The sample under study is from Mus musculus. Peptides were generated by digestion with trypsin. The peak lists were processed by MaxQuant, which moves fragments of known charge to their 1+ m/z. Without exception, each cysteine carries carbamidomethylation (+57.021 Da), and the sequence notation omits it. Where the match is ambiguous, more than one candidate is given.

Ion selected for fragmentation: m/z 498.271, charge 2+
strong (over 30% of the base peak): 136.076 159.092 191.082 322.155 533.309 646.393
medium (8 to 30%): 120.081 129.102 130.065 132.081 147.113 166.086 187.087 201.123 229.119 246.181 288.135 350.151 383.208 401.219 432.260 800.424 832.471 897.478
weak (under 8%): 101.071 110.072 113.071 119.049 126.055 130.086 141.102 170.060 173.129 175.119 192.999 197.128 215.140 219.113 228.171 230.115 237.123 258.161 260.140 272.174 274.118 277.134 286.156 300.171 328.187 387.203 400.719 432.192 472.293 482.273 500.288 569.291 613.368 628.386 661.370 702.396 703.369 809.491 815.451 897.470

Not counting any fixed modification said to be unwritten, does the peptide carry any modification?
The answer is no.

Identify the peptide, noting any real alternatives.
* YWITWVK (confidence 99%)

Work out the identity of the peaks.
- y1-H2O, 129.102
- y1-NH3, 130.086
- imm. Y, 136.076
- y1, 147.113
- imm. W, 159.092
- int IT-H2O, 197.128
- int IT, 215.140
- y2-H2O, 228.171
- y2, 246.181
- int WV-CO, 258.161
- int TW-CO, 260.140
- int WI-CO, 272.174
- int WV, 286.156
- int TW, 288.135
- int WI, 300.171
- a2, 322.155
- b2, 350.151
- int WIT-H2O, 383.208
- int TWV, 387.203
- int WIT, 401.219
- y3, 432.260
- int ITWV, 500.288
- y4, 533.309
- y5-H2O, 628.386
- y5, 646.393
- y6-NH3, 815.451
- y6, 832.471

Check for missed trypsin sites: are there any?
None present.